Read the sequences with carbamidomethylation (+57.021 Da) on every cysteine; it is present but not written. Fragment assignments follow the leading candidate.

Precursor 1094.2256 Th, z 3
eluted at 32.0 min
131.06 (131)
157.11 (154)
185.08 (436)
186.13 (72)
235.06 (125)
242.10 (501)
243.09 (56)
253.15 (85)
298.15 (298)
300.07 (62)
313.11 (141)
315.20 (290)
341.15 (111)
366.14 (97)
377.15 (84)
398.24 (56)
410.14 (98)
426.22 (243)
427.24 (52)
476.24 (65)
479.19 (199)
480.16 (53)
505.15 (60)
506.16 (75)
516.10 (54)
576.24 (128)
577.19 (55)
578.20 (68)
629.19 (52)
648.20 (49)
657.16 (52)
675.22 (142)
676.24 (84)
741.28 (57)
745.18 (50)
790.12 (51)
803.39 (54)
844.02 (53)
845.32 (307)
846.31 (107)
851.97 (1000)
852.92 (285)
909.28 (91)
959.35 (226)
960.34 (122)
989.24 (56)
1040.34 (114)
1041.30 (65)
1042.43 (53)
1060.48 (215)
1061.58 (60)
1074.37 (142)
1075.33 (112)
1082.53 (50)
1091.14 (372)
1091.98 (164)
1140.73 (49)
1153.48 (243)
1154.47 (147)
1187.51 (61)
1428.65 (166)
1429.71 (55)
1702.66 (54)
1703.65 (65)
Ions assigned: y3 +TTR (377.15); y4 +V (476.24); y8 (845.32); y9 +N (959.35); y10 +D (1074.37); y11 +L (1187.51); y15(2+) (803.39); y16 +P (1702.66); y16(2+) (851.97); y20(2+) (1091.14); y21(2+) +V (1140.73); y26(2+) (1428.65); b2 +LA (185.08); b3 +L (298.15); b4 +Q (426.22); b14(2+) (790.12); b5-H2O (505.15); b5-NH3 (506.16); a4 (398.24); a2 or y1-H2O (157.11); b4+i (427.24); y8+i (846.31); y9+i (960.34); y10+i (1075.33); y16+i (1703.65)
Putative peptide: LALQPDSIYVPHMLPPSAYLDNPSNAVTTR - 0.99
Formula: C147H230N38O45S | Error: -1.5 ppm | Share of listed intensity explained: 50% | Bonds covered: 13 of 29 | Neutral mass: 3279.655 Da | Order taken from the database: L1-A2, P5-Y9, P11-L14, P16-Y19, P23-A26, T28-R30

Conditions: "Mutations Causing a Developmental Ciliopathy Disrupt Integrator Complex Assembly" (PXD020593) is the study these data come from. The study's record names Drosophila melanogaster and Homo sapiens. The sample: strain: S2. Digestion was done with trypsin. The spectra were recorded on Orbitrap Fusion. Low-resolution MS/MS; allow 0.5 m/z on fragment masses.